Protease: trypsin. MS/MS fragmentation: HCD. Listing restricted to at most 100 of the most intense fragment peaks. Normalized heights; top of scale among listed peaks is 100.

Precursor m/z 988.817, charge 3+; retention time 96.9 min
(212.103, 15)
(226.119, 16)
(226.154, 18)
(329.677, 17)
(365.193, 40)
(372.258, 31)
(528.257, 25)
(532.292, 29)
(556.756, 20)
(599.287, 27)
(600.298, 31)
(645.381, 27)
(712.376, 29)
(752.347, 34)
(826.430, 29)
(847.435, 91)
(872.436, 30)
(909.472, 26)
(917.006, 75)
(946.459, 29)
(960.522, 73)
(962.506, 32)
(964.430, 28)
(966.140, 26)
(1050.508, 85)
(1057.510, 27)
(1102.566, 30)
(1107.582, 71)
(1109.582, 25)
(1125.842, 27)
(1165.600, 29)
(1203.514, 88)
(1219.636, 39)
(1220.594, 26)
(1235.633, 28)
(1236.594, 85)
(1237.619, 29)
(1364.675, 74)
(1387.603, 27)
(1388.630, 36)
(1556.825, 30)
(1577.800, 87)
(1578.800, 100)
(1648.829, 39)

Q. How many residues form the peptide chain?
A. 26 residues long.

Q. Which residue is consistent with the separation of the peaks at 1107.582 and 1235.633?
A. A gap of 128.051 fits glutamine (Q), residue mass 128.059.

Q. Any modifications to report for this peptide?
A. Yes, the peptide carries carbamylation on the N-terminus, carbamidomethylation on C8, carbamidomethylation on C9 and carbamidomethylation on C23.

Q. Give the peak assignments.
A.
y3 +PKK: 372.26
y4 +C[Carbamidomethyl]: 532.29
y5 +I: 645.38
y7 +SD: 847.44
y8 +I: 960.52
y9 +F: 1107.58
y10 +Q: 1235.63
y11 +E: 1364.68
y14 +GGV: 1577.80
y15 +A: 1648.83
b3 +[Carbamyl]-AIH: 365.19
b4 +Y: 528.26
b5 +A: 599.29
b6 +L: 712.38
b7 +N: 826.43
b10 +C[Carbamidomethyl]C[Carbamidomethyl]G: 1203.51
b12 +LA: 1387.60
b19-H2O^2: 1050.51
int. PK: 226.15
y14 M+1: 1578.80

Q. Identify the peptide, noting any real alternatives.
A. [Carbamyl]-AIHYALNC[Carbamidomethyl]C[Carbamidomethyl]GLAGGVEQFISDIC[Carbamidomethyl]PKK
ID confidence: strong, 90%